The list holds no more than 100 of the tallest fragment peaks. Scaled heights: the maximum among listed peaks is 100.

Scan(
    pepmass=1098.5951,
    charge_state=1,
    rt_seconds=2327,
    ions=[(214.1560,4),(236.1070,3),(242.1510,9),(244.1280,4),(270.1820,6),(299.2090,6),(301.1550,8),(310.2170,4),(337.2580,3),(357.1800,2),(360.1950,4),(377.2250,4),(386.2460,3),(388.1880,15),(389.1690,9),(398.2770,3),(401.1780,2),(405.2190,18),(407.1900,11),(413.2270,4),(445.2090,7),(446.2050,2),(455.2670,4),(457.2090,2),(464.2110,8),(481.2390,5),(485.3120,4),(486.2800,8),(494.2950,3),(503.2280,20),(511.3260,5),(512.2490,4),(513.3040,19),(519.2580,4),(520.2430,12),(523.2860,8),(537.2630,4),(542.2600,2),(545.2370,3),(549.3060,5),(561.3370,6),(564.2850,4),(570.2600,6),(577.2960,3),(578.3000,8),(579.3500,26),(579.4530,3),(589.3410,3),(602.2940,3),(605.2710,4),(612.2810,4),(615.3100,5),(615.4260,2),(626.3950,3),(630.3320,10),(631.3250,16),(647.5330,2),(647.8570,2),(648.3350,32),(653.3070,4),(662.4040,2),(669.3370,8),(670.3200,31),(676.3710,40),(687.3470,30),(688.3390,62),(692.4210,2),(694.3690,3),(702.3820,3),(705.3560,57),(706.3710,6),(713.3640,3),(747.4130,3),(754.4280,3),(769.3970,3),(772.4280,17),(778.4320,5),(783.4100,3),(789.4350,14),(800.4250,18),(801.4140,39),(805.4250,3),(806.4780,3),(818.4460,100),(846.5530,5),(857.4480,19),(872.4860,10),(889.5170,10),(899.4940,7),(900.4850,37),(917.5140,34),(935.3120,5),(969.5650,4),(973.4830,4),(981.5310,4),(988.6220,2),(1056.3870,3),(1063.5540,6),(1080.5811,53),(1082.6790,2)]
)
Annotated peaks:
m/z 214.1560: a2
m/z 242.1510: b2
m/z 244.1280: internal DK
m/z 270.1820: internal GLV
m/z 299.2090: internal KGL
m/z 301.1550: internal DKG
m/z 377.2250: a3
m/z 398.2770: internal KGLV
m/z 405.2190: b3
m/z 407.1900: internal YDK
m/z 464.2110: internal YDKG
m/z 503.2280: b4-NH3
m/z 520.2430: b4
m/z 579.3500: y5
m/z 630.3320: b5-H2O
m/z 631.3250: b5-NH3
m/z 648.3350: b5
m/z 676.3710: y6-H2O
m/z 687.3470: b6-H2O
m/z 688.3390: b6-NH3
m/z 694.3690: y6
m/z 705.3560: b6
m/z 706.3710: b6 M+1
m/z 800.4250: b7-H2O
m/z 801.4140: b7-NH3
m/z 818.4460: b7
m/z 857.4480: y7
m/z 889.5170: a8
m/z 899.4940: b8-H2O
m/z 900.4850: b8-NH3
m/z 917.5140: b8
m/z 1080.5811: precursor-H2O
Putative IDs:
1. QLYDKGLVY (prob. 0.99)
Formula: C52H79N11O15 | Matched intensity: 67% | Bond coverage: 7 of 8 | From protein: Isoleucine--tRNA ligase, cytoplasmic (IARS1, P41252) | Position in protein: 165-173 | Taxon: Homo sapiens

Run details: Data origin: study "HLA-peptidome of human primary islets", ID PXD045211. Source species: Homo sapiens. Recorded for this sample: material: pancreatic islets; clinical group: non-diabetic donor; treatment: none (untreated); extract: HLA class I-bound peptides (W6/32 immunoprecipitation). Digestion protocol: none (no protease). Recorded on timsTOF SCP.